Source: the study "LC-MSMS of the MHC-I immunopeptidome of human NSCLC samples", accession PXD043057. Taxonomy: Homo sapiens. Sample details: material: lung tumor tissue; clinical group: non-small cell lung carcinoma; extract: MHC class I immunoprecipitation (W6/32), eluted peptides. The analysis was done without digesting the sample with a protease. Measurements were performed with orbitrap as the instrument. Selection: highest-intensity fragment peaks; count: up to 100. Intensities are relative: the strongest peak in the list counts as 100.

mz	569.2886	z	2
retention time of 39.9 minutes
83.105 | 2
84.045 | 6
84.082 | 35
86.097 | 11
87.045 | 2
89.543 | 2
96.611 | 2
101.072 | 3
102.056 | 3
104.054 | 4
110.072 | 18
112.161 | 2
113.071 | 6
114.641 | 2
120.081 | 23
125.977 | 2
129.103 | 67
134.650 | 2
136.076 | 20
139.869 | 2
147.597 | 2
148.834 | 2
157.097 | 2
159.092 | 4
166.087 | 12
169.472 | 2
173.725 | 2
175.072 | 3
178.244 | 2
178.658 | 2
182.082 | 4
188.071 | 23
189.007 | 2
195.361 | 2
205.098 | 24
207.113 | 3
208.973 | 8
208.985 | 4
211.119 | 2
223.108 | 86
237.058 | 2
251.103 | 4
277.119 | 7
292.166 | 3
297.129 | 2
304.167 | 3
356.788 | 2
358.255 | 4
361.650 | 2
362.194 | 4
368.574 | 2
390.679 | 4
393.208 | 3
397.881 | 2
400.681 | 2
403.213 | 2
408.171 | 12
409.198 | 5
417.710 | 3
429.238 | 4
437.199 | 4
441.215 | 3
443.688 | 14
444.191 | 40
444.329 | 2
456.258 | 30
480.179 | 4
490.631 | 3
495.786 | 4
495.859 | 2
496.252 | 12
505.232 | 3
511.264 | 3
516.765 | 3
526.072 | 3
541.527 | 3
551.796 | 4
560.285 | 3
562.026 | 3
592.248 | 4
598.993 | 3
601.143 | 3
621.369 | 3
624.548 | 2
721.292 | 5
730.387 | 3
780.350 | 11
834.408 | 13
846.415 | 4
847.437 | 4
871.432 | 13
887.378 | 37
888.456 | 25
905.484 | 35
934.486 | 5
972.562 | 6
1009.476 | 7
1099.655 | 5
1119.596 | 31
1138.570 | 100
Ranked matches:
* KYKDGNQVW 0.90
Precursor error: +1.0 ppm; Explained intensity: 14%; Cleavages seen: 4 of 8; Protein match: Histone-lysine N-methyltransferase SETDB1 (SETDB1, Q15047); Measured neutral mass: 1136.563 Da
Annotation:
84.05 immonium Q-NH3
84.08 immonium K-NH3
101.07 immonium Q
136.08 immonium Y
159.09 immonium W
205.10 y1
292.17 b2
304.17 y2
409.20 b7-NH3^2
417.71 b7^2
560.29 precursor-H2O^2
834.41 b7
846.42 y7
1009.48 y8